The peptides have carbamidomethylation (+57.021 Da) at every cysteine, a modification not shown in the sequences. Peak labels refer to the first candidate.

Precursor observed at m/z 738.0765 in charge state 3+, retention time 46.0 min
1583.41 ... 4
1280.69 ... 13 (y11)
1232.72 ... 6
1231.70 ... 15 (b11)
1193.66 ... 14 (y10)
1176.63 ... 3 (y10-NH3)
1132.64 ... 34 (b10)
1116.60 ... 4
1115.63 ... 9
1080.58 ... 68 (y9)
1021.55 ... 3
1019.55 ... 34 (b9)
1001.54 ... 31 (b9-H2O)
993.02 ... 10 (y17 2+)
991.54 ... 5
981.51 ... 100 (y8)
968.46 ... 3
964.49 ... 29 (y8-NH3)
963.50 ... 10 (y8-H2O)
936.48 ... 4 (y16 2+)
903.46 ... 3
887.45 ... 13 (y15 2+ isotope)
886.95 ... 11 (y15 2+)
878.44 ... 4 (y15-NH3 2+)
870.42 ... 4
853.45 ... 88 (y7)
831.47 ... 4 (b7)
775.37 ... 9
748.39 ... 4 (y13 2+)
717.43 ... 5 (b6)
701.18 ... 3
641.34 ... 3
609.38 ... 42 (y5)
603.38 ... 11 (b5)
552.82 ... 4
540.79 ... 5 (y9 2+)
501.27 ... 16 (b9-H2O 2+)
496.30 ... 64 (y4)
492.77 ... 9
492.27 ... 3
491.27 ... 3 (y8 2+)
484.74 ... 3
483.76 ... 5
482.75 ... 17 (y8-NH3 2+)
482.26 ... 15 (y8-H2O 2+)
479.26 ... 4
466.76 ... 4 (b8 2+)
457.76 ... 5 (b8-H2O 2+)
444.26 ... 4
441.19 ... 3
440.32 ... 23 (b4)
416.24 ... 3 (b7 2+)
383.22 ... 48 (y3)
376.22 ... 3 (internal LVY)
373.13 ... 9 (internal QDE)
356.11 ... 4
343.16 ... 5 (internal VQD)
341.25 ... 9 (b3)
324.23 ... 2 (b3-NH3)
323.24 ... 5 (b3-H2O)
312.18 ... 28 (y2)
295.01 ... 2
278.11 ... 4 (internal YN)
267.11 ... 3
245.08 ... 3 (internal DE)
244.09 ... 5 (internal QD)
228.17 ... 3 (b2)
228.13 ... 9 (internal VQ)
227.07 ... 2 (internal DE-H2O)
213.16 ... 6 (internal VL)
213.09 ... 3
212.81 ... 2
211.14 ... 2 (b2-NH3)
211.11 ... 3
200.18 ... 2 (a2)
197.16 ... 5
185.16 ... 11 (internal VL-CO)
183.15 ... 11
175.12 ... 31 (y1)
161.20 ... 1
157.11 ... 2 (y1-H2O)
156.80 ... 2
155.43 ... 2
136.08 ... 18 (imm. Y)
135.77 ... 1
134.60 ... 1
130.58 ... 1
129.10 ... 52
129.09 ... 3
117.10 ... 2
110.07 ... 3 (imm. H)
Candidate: KVLVYNNTSIVQDEILAHR
Certainty: high
PTMs: none | Molecular formula: C98H162N28O30 | Monoisotopic mass: 2211.2012 Da | Precursor mass error: +2.9 ppm | Matched intensity: 83% | Bond coverage: 16 of 18 | Protein: DNA-directed RNA polymerases I and III subunit RPAC1 (POLR1C, O15160) | Location: 91-109 | Organism: Homo sapiens | Order taken from the database: K1-V2, D13-E14

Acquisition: Taxonomy: Homo sapiens. For these spectra the fragmentation method was HCD.